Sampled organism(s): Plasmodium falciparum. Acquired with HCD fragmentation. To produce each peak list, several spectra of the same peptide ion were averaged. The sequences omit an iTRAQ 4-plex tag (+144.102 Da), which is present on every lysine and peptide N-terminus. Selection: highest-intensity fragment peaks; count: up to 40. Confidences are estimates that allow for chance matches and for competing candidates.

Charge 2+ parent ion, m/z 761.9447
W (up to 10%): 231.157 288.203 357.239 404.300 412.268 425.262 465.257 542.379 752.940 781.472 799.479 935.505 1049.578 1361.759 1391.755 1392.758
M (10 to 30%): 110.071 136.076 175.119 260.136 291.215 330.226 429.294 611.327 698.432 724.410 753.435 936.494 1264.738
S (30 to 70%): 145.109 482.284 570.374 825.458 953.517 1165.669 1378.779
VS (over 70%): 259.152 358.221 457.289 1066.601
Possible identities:
1. NVVLQTLEGHLR 99%
Modifications: only the fixed ones
Elemental formula: C64[13C]3H115N20[15N]O19
Monoisotopic mass: 1521.8749 Da
Matched intensity: 88%
Backbone bonds with an ion: 11 of 11
Order taken from the database: none
Matched peaks: 110.07: H immonium, 145.11: cleaved tag, 175.12: y1, 231.16: a1, 259.15: b1, 288.20: y2, 330.23: a2, 358.22: b2, 425.26: y3, 429.29: a3, 457.29: b3, 465.26: y4-NH3, 482.28: y4, 542.38: a4, 570.37: b4, 611.33: y5, 698.43: b5, 724.41: y6, 752.94: prec-H2O²⁺, 753.44: prec-NH3²⁺, 781.47: b6-H2O, 799.48: b6, 825.46: y7, 935.51: y8-H2O, 936.49: y8-NH3, 953.52: y8, 1049.58: y9-NH3, 1066.60: y9, 1165.67: y10, 1264.74: y11